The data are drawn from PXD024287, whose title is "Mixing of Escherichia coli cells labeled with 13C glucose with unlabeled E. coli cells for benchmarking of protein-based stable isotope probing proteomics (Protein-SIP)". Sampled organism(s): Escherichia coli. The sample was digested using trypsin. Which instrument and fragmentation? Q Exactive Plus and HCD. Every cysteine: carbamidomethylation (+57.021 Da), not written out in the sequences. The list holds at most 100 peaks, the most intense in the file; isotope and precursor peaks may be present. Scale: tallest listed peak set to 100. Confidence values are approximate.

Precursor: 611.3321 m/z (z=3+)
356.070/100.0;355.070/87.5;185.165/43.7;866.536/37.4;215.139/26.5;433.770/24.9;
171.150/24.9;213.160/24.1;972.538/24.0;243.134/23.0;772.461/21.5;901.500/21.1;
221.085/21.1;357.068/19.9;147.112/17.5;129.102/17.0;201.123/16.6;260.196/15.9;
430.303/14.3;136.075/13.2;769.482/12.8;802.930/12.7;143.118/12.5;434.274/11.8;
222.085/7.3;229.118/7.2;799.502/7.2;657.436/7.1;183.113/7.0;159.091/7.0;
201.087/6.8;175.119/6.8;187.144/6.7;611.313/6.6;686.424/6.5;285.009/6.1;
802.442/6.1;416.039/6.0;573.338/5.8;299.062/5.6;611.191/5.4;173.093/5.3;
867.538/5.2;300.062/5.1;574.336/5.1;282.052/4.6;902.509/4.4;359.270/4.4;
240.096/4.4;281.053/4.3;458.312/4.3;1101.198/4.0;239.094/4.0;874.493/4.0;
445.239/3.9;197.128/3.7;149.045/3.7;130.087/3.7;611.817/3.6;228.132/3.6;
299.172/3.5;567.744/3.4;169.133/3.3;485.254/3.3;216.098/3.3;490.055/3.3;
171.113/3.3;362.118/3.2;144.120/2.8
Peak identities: 147.112 (y1 +K); 260.196 (y2 +L); 359.270 (y3 +V); 430.303 (y4 +A); 657.436 (y6 +NI); 772.461 (y7 +D); 901.500 (y8 +E); 972.538 (y9 +A); 213.160 (b2 +LV); 129.102 (y1-H2O); 130.087 (y1-NH3); 185.165 (a2); 299.172 (internal-NIA); 902.509 (y8 13C)
Best hit: LVLDFGSQAEDNIAVLK
Assignment confidence: near certain
Lower-ranked matches: none in contention
Modified residues: none | Mass error: +0.9 ppm | Intensity explained: 26% | Bonds covered: 9 of 16 | From protein: Flagellar brake protein YcgR (ycgR, P76010) | Species: Escherichia coli | Neutral mass: 1830.974 Da | Order not fixed by the main ion series: L1-V2, L3-Q8, N12-I13